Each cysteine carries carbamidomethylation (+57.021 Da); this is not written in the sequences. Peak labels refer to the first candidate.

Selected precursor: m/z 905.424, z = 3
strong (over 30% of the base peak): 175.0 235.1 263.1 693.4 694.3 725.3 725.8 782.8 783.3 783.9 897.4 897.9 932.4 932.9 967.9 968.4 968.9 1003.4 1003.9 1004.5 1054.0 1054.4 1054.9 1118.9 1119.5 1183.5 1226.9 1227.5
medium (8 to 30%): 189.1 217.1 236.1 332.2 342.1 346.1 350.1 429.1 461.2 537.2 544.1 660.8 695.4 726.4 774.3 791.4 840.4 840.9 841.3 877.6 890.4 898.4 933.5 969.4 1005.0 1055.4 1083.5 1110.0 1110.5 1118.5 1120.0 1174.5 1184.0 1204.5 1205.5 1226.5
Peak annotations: 175.0 is y_1, 235.1 is a_2, 263.1 is b_2, 332.2 is b_3-H2O, 350.1 is b_3, 461.2 is b_4-H2O, 660.8 is y_11(2+), 693.4 is y_5, 725.8 is y_12(2+), 783.3 is y_13(2+), 840.9 is y_14(2+), 890.4 is y_7-NH3, 897.4 is y_15(2+), 932.9 is y_16(2+), 968.4 is y_17(2+), 1003.9 is y_18(2+), 1054.4 is y_19(2+), 1118.9 is y_20(2+), 1183.5 is y_21(2+) or b_22-H2O(2+), 1204.5 is y_10-NH3, 1205.5 is y_10-NH3 iso1, 1226.9 is y_22(2+)
Top hit: DFSEETAAAIDDEVSNLVDQAYRR
Assignment confidence: near certain
Other candidates: none
Modifications: none; Molecular formula: C114H176N32O45; Calculated monoisotopic mass: 2713.2467 Da; Organism: Trichodesmium erythraeum

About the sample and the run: In terms of species, the sample is from Trichodesmium erythraeum IMS101. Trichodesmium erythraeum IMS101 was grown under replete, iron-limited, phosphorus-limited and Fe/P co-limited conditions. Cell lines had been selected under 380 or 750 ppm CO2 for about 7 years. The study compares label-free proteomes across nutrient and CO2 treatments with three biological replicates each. Peptides were generated by digestion with trypsin. Data were collected on Orbitrap Fusion. Fragment m/z values are accurate only to about 0.5.